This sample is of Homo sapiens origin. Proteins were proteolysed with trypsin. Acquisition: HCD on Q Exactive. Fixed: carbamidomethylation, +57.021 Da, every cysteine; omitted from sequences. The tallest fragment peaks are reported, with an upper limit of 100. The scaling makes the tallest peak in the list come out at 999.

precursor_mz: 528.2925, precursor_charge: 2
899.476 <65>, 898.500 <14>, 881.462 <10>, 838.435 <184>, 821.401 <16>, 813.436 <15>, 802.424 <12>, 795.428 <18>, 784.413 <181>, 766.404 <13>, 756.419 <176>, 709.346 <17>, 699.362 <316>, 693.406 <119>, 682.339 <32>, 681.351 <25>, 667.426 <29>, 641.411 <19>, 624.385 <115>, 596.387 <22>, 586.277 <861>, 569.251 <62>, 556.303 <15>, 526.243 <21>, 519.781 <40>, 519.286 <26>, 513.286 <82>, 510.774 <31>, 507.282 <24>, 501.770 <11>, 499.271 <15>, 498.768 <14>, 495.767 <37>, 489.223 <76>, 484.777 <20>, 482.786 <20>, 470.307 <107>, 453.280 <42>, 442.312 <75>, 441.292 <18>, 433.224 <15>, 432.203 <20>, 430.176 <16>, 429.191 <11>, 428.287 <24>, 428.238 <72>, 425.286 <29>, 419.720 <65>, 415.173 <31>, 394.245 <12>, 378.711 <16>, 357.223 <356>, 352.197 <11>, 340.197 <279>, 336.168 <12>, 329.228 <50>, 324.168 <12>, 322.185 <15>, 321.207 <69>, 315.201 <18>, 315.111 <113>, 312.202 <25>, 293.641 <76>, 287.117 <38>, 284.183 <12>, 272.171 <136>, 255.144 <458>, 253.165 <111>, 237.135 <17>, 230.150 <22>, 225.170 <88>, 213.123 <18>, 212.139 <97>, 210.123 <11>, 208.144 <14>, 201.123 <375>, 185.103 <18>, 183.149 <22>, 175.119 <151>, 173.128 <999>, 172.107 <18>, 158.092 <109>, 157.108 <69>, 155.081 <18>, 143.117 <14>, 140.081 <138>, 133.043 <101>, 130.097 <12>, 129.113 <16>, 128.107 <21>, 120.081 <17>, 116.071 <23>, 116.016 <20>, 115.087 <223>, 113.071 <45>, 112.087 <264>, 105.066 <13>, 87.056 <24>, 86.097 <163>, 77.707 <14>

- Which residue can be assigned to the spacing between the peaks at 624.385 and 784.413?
  The gap amounts to 160.028; the matching residue is cysteine (C) with carbamidomethylation at residue mass 160.031.

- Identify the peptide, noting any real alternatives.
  {"SIRLPGCPR": "near certain"}

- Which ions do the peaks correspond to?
  86.097 immonium L/I | 112.087 immonium R-NH3 | 129.113 immonium R | 133.043 immonium C(cam) | 155.081 int(PG) | 157.108 y1-H2O | 158.092 y1-NH3 | 173.128 a2 | 175.119 y1 | 201.123 b2 | 255.144 y2-NH3 | 272.171 y2 | 284.183 b5++ | 293.641 y5++ | 315.111 int(PGC) | 329.228 a3 | 340.197 b3-NH3 | 357.223 b3 | 415.173 y3-NH3 | 419.720 y7-NH3++ | 428.238 y7++ | 432.203 y3 | 442.312 a4 | 453.280 b4-NH3 | 470.307 b4 | 484.777 y8++ | 489.223 y4 | 519.286 precursor-H2O++ | 519.781 precursor-NH3++ | 569.251 y5-NH3 | 586.277 y5 | 596.387 a6 | 624.385 b6 | 682.339 y6-NH3 | 699.362 y6 | 756.419 a7 | 766.404 b7-H2O | 784.413 b7 | 838.435 y7-NH3 | 881.462 b8